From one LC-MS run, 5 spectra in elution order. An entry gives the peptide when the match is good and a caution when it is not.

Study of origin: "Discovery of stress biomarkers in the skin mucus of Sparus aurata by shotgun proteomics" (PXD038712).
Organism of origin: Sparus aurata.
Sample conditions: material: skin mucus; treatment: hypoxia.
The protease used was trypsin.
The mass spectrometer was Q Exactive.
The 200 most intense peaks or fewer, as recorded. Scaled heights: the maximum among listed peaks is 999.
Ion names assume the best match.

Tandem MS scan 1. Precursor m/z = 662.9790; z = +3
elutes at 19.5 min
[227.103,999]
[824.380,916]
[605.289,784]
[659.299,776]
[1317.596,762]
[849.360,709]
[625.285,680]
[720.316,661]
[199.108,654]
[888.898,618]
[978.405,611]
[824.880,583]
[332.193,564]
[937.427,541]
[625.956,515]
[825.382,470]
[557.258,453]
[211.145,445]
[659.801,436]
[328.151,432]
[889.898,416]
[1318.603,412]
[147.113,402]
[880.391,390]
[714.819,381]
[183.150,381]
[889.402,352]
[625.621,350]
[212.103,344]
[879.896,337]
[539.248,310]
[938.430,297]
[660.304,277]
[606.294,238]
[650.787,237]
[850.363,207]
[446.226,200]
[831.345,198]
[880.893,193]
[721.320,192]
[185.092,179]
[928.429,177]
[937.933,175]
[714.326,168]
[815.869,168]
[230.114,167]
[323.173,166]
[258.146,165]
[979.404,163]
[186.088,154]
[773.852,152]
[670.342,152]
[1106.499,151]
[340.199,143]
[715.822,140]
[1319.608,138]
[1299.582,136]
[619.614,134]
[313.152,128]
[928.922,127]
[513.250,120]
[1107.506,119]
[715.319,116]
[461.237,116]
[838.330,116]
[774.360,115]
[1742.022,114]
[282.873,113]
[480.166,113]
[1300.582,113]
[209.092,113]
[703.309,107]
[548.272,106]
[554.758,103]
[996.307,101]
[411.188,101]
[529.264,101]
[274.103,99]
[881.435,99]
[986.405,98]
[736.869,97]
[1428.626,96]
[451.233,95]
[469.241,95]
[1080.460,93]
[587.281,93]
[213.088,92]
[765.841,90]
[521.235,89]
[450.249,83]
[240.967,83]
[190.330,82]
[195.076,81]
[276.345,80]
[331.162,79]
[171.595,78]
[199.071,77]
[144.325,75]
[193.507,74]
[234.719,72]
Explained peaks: 147.11 y1+ | 332.19 y3+ | 461.24 y4+ | 548.27 y5+ | 605.29 y6+ | 720.32 y7+ | 849.36 y8+ | 978.41 y9+ | 1106.50 y10+ | 1317.60 y12+ | 659.30 y12++ | 773.85 y14++ | 824.38 y15++ | 888.90 y16++ | 937.43 y17++ | 625.29 y17+++ | 211.15 b2+ | 670.34 b6+ | 881.44 b8+ | 258.15 y2-NH3+ | 587.28 y6-H2O+ | 831.35 y8-H2O+ | 1299.58 y12-H2O+ | 650.79 y12-NH3++ | 1428.63 y13-NH3+ | 714.33 y13-H2O++ | 714.82 y13-NH3++ | 815.87 y15-NH3++ | 879.90 y16-H2O++ | 928.43 y17-H2O++ | 183.15 a2+ | 186.09 int(GQ) | 199.11 int(PE-CO) | 209.09 int(PE-H2O) | 212.10 int(PN) | 227.10 int(PE) | 230.11 int(TQ) | 274.10 int(GSE) | 313.15 int(TTQ-H2O) | 328.15 int(PET) | 331.16 int(TTQ) | 340.20 int(PNK) | 469.24 int(PNKE) | 557.26 int(PETTQ) | 606.29 y6+ isotope | 625.62 y17+++ isotope | 625.96 y17+++ 2nd isotope | 659.80 y12++ isotope | 660.30 y12++ 2nd isotope | 715.32 y13-NH3++ isotope | 715.82 y13-NH3++ 2nd isotope | 721.32 y7+ isotope | 774.36 y14++ isotope | 824.88 y15++ isotope | 825.38 y15++ 2nd isotope | 850.36 y8+ isotope | 880.39 y16-H2O++ isotope | 880.89 y16-H2O++ 2nd isotope | 889.40 y16++ isotope | 889.90 y16++ 2nd isotope | 937.93 y17++ isotope | 938.43 y17++ 2nd isotope | 979.40 y9+ isotope | 1107.51 y10+ isotope | 1300.58 y12-H2O+ isotope | 1318.60 y12+ isotope | 1319.61 y12+ 2nd isotope
Proposed peptides:
- LPETTQPNKEEN(deam)GSEGQK 99%
Modifications: deamidation on N12
Source protein: Family with sequence similarity 83 member Hb (fam83hb, A0A671UF93)
Organism: Sparus aurata

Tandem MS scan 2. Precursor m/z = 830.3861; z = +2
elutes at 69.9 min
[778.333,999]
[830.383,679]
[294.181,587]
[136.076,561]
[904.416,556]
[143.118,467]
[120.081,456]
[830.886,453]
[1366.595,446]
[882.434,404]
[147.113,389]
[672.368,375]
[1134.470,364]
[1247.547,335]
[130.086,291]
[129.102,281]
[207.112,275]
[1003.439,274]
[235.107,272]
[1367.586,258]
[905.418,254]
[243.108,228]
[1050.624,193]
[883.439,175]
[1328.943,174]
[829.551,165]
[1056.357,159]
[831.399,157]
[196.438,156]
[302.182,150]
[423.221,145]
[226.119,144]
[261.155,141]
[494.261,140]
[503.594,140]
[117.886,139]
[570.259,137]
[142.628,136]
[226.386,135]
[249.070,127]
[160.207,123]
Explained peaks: 147.11 y1+ | 294.18 y2+ | 423.22 y3+ | 494.26 y4+ | 882.43 y7+ | 1134.47 y9+ | 1247.55 y10+ | 778.33 b7+ | 1003.44 b9+ | 1366.60 b12+ | 129.10 y1-H2O+ | 130.09 y1-NH3+ | 143.12 a2+ | 830.38 p++ | 207.11 int(YA-CO) | 226.12 int(PQ) | 235.11 int(YA) | 243.11 int(NQ) | 120.08 immonium F | 136.08 immonium Y | 830.89 p++ isotope | 883.44 y7+ isotope
Proposed peptides:
- AVNQLDDPQYAEFK plus a sodium ion in place of a proton (+21.982 Da), site not determined 90%

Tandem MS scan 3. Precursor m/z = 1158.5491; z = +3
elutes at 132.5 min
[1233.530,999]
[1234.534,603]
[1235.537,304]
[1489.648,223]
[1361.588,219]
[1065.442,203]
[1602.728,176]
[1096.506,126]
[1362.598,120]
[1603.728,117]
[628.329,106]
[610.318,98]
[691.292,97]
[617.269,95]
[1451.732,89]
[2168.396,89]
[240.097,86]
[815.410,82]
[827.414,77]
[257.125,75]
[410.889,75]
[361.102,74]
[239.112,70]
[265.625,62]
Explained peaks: 1065.44 y9+ | 1233.53 y11+ | 617.27 y11++ | 1361.59 y12+ | 1489.65 y13+ | 1602.73 y14+ | 628.33 b6+ | 240.10 b2-H2O+ | 610.32 b6-H2O+ | 257.13 int(QQ) | 1234.53 y11+ isotope | 1235.54 y11+ 2nd isotope | 1362.60 y12+ isotope | 1603.73 y14+ isotope
Proposed peptides:
- EQVSALVENAVGGQSMGTLIQQPAGC(cam)GEQN(deam)MIR 45%
- EQVSALVENAVGGQSMGTLIQQPAGC(cam)GEQ(deam)NMIR 10%

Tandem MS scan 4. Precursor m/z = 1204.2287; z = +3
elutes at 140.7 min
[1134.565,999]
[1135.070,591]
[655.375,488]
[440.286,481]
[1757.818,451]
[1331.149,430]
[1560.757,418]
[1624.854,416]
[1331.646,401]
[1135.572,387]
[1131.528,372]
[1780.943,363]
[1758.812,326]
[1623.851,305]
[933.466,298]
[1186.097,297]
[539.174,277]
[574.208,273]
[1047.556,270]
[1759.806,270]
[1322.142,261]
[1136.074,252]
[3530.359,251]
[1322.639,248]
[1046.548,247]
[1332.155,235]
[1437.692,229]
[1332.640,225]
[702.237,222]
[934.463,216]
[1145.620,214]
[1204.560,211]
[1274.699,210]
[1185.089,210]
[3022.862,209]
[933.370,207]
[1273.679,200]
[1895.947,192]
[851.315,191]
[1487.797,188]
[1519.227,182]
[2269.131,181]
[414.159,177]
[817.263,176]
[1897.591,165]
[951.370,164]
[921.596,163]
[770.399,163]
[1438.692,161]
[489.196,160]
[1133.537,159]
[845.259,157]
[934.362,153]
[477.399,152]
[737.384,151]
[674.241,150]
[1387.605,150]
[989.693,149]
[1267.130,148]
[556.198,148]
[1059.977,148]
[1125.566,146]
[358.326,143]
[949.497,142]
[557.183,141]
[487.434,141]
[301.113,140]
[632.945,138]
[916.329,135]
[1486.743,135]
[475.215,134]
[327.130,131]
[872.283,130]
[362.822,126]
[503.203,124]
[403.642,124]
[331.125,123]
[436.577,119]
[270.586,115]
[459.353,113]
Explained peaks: 440.29 y4+ | 655.38 y6+ | 770.40 y7+ | 933.47 y8+ | 1046.55 y9+ | 1145.62 y10+ | 1273.68 y11+ | 1623.85 y14+ | 1134.57 y20++ | 1185.09 y21++ | 1331.15 y23++ | 1437.69 y25++ | 1519.23 y26++ | 301.11 b3+ | 574.21 b6+ | 851.32 b8+ | 1125.57 y20-H2O++ | 1322.14 y23-H2O++ | 1560.76 y27-H2O++ | 556.20 b6-H2O+ | 557.18 b6-NH3+ | 331.13 int(DNT) | 475.22 int(TPFE) | 489.20 int(PFEN(deam)) | 934.46 y8+ isotope | 1047.56 y9+ isotope | 1135.07 y20++ isotope | 1135.57 y20++ 2nd isotope | 1136.07 y20++ 3rd isotope | 1322.64 y23-H2O++ isotope | 1331.65 y23++ isotope | 1332.16 y23++ 2nd isotope | 1624.85 y14+ isotope
Proposed peptides:
- DNADGTYNVEYTPFEN(deam)GVHNVQVLYDNTPVPK 75%
- DNADGTYNVEYTPFENGVHN(deam)VQVLYDNTPVPK 15%
Source protein: Filamin B (FLNB, A0A671XTP3)
Organism: Sparus aurata

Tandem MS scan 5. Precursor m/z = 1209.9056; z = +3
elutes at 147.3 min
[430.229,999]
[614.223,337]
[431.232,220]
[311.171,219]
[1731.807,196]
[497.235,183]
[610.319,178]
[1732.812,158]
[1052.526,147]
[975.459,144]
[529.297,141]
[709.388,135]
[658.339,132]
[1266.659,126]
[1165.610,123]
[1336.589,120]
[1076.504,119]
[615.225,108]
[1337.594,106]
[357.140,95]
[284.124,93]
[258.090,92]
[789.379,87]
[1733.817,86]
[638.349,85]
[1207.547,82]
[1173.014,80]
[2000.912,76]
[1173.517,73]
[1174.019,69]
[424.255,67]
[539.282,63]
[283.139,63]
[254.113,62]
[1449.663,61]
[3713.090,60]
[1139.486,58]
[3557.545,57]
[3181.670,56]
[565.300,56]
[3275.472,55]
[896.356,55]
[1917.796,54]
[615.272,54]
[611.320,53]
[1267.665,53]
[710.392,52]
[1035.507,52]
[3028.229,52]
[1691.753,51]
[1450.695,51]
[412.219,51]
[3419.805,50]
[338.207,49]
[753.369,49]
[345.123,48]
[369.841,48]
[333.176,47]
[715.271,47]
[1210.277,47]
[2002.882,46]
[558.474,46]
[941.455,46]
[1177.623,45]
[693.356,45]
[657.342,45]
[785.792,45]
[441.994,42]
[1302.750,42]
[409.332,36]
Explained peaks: 333.18 y3+ | 430.23 y4+ | 529.30 y5+ | 658.34 y6+ | 789.38 y7+ | 975.46 y8+ | 1076.50 y9+ | 1207.55 y10+ | 1336.59 y11+ | 1449.66 y12+ | 1731.81 y15+ | 284.12 b3+ | 497.24 b5+ | 610.32 b6+ | 709.39 b7+ | 1052.53 b10+ | 1165.61 b11+ | 1266.66 b12+ | 412.22 y4-H2O+ | 1035.51 b10-NH3+ | 258.09 int(PC(cam)) | 283.14 int(PNA) | 311.17 int(PNV) | 345.12 int(PC(cam)S) | 424.26 int(PNVI) | 638.35 int(PNVIVD) | 431.23 y4+ isotope | 611.32 b6+ isotope | 710.39 b7+ isotope | 1267.67 b12+ isotope | 1337.59 y11+ isotope | 1732.81 y15+ isotope | 1733.82 y15+ 2nd isotope
Proposed peptides:
- ADPNVIVDDLLTPC(cam)SP(ox)GDPNAIEMTWMEVPGEK selected as M+1 60%
- ADPNVIVDDLLTP(ox)C(cam)SPGDPNAIEMTWMEVPGEK selected as M+1 30%
Source protein: vesicle-fusing ATPase (VPS4B, A0A671YY05)
Organism: Sparus aurata